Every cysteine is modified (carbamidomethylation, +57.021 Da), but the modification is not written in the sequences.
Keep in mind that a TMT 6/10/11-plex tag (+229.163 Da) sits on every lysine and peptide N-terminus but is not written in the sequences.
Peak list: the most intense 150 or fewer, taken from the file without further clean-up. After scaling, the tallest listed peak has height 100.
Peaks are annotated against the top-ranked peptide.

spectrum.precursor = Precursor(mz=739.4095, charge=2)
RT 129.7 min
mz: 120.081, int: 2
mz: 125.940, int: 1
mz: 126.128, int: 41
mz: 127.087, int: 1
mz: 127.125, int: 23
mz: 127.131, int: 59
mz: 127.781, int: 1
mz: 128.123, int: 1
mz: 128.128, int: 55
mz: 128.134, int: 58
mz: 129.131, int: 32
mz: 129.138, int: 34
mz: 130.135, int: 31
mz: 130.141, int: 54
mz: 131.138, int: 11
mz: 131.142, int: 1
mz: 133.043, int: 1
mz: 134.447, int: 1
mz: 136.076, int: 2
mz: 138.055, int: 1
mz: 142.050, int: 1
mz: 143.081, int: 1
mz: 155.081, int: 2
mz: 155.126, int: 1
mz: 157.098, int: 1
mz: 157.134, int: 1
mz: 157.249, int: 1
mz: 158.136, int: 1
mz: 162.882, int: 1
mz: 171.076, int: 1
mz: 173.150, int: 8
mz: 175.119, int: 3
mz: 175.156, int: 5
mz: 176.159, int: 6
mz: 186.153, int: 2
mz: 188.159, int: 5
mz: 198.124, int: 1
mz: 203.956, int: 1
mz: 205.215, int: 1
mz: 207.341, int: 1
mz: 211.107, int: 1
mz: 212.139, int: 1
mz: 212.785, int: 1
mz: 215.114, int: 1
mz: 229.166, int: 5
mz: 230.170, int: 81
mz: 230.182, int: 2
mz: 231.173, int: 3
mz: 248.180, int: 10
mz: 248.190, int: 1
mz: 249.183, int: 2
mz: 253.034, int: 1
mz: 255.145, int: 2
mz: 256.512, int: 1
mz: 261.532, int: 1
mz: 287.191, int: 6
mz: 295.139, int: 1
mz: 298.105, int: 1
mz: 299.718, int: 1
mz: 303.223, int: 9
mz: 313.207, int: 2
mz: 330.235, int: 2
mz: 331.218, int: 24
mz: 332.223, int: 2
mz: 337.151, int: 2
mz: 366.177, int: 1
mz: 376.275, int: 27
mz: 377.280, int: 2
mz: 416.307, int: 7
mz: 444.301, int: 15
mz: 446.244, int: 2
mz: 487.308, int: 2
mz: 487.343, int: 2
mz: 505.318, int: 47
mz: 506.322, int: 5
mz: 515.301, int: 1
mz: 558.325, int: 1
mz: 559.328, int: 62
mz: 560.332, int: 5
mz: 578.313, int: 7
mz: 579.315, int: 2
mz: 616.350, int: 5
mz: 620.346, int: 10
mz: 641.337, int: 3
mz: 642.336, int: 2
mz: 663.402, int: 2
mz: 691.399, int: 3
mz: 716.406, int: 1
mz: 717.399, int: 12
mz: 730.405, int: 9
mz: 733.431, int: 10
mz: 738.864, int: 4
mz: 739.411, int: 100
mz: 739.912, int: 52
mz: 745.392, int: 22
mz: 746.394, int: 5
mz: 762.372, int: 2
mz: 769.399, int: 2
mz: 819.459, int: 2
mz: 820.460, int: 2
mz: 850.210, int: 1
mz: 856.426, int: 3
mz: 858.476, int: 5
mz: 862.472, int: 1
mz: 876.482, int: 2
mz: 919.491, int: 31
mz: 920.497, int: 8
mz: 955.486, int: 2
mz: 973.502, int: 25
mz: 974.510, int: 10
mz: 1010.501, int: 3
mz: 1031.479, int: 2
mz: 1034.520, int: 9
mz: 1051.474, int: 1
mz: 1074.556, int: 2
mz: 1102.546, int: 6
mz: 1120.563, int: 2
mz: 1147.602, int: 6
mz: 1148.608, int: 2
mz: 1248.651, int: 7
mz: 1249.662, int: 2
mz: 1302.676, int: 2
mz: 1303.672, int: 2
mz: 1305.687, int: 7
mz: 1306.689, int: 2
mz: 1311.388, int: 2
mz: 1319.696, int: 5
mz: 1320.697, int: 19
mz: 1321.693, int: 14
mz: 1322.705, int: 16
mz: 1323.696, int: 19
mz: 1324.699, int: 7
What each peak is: y1 376.28 | y2 505.32 | y3 620.35 | y4 733.43 | y5 862.47 | y6 919.49 | y7 1034.52 | y8 1147.60 | b1 331.22 | b2 444.30 | b3 559.33 | b4 616.35 | b5 745.39 | b6 858.48 | b7 973.50 | b8 1102.55 | y2-H2O 487.31 | y4-NH3 716.41 | b7-H2O 955.49 | a1 303.22 | a2 416.31 | a5 717.40 | a8 1074.56 | precursor-H2O++ 730.41 | precursor++ 739.41 | cleaved tag 230.17 | reporter 126.13 | reporter 127.13 | reporter 127.13 | reporter 128.12 | reporter 128.13 | reporter 128.13 | reporter 129.13 | reporter 129.14 | reporter 130.14 | reporter 130.14 | reporter 131.14 | reporter 131.14 | cleaved tag M+1 231.17 | b1 M+1 332.22 | y1 M+1 377.28 | y2 M+1 506.32 | b3 M+1 560.33 | precursor++ M+1 739.91 | b5 M+1 746.39 | y6 M+1 920.50 | b7 M+1 974.51 | y8 M+1 1148.61
Shortlist:
#1 TLDGELDEK - 99%
Modifications: only the fixed ones | Chemical formula: C58[13C]8H110N12[15N]2O23 | Calculated mass: 1476.8077 Da | Bonds covered: 8 of 8 | Protein: Laminin subunit beta-1 (LAMB1, P07942) | Stretches of unproven order: none

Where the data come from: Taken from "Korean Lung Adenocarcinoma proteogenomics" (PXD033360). Source organism: Homo sapiens. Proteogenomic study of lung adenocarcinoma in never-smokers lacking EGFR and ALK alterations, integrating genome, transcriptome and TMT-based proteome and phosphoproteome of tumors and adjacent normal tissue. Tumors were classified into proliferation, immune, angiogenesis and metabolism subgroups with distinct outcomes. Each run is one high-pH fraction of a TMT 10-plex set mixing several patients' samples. Recorded for this sample: material: lung tissue; clinical group: never-smoker lung adenocarcinoma without EGFR or ALK alteration; extract: tryptic peptides, high-pH reversed-phase fraction, global proteome; fraction: 17. The sample was digested using trypsin. Mass spectrometer: Q Exactive. Fragmentation method: HCD.